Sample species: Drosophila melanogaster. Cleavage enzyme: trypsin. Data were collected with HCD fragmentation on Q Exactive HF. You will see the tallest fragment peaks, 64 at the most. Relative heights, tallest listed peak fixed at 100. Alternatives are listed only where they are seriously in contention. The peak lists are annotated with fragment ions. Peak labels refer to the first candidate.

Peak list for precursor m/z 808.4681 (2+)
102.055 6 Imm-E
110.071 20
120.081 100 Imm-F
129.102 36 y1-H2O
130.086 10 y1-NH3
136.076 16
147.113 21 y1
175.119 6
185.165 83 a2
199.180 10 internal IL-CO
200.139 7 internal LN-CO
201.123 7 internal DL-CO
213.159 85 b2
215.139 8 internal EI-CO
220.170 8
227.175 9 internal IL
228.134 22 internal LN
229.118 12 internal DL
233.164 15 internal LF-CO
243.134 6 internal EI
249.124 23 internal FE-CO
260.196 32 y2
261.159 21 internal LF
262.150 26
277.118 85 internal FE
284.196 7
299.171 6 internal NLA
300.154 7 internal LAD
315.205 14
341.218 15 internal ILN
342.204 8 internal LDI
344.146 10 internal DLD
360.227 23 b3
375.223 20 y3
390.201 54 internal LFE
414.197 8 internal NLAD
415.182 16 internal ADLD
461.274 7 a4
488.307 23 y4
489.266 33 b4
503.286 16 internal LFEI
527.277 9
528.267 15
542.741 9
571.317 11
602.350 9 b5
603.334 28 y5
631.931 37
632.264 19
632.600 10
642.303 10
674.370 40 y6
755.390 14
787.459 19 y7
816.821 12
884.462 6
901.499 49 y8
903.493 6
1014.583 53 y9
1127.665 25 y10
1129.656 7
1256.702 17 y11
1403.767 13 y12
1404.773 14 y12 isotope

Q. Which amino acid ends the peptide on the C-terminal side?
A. Lysine, i.e. K.

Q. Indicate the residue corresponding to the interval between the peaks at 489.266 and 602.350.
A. The gap is 113.084, which matches leucine or isoleucine (L/I), residue mass 113.084.

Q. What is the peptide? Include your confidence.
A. VLFEILNLADLDIK (99%)

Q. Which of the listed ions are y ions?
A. y1, y2, y3, y4, y5, y6, y7, y8, y9, y10, y11 and y12.

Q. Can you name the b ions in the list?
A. b2, b3, b4 and b5.

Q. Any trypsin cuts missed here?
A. Zero.